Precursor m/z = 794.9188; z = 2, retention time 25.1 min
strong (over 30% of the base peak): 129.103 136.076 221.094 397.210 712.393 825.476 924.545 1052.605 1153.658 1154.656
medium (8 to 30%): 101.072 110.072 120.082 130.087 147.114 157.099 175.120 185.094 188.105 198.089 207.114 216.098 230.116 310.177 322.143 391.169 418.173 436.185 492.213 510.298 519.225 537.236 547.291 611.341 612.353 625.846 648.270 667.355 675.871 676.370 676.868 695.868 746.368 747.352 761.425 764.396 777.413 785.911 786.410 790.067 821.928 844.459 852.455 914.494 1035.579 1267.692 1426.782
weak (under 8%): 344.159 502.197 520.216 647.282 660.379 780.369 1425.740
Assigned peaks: Q immonium (101.072), y1-H2O (129.103), y1-NH3 (130.087), Y immonium (136.076), y1 (147.114), int TN-CO (188.105), int TN-H2O (198.089), int TN (216.098), b2 (221.094), int TQ (230.116), y2 (310.177), b3 (322.143), int NTQ (344.159), y3 (397.210), b4-H2O (418.173), b4 (436.185), y4 (510.298), b5-H2O (519.225), b5 (537.236), y5 (611.341), y11-NH3^2 (625.846), b6-H2O (647.282), b6-NH3 (648.270), y12-H2O^2 (675.871), y12-NH3^2 (676.370), y12-NH3^2 M+1 (676.868), y6 (712.393), precursor-H2O^2 (785.911), precursor-NH3^2 (786.410), y7 (825.476), y8 (924.545), y9-NH3 (1035.579), y9 (1052.605), y10 (1153.658), y10 M+1 (1154.656), y11 (1267.692)
Leading candidate: YGTNTQVLTTLSYK (confidence 0.99)
Molecular formula: C71H113N17O24
Bond coverage: 12 of 13
Protein match: Carboxypeptidase, regulatory domain protein (DEACI_0243, A0A8S0XUP0)
Protein positions: 227-240
Protein's organism: Acididesulfobacillus acetoxydans
Residues whose order the peaks leave open: Y1-G2

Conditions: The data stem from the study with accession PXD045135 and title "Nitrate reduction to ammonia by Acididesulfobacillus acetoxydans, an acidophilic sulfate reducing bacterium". The sample was prepared from Acididesulfobacillus acetoxydans. Experimental condition: strain: DSM 29876; material: cells; medium: anoxic basal medium with glycerol and yeast extract; time: mid-exponential phase; treatment: nitrate as electron acceptor (20 mM nitrate). Protease for the digest: trypsin. Fragmentation was carried out by HCD, with Orbitrap Exploris 480 as the instrument.